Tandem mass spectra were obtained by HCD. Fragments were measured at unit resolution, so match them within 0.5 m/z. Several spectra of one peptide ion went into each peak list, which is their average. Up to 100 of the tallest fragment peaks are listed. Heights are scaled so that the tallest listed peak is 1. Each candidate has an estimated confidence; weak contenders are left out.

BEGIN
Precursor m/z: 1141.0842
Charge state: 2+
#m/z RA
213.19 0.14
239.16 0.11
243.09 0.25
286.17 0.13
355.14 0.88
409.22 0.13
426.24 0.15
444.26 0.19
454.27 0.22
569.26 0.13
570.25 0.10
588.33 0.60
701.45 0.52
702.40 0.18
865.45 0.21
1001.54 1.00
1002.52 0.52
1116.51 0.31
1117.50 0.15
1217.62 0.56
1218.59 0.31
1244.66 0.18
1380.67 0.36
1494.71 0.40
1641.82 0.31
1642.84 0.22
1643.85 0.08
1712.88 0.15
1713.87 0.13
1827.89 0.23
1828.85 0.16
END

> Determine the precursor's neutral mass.
2280.154 Da; that is (m/z − 1.00728) times 2.

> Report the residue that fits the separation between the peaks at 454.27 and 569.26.
A residue mass of 115.03, that of aspartate (D), matches the observed gap of 114.99.

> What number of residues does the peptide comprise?
21 amino acid residues.

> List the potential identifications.
1) AVALVDAFNYTDHYLGSVLGR: near certain, 99%

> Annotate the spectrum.
  444.26 y4
  588.33 y6
  701.45 y7
  1001.54 y9
  1116.51 y10
  1217.62 y11
  1380.67 y12
  1494.71 y13
  1641.82 y14
  1712.88 y15
  1827.89 y16
  355.14 b4
  454.27 b5
  569.26 b6
  426.24 y4-H2O or a5
  702.40 y7 isotope
  1002.52 y9 isotope
  1117.50 y10 isotope
  1218.59 y11 isotope
  1642.84 y14 isotope
  1713.87 y15 isotope
  1828.85 y16 isotope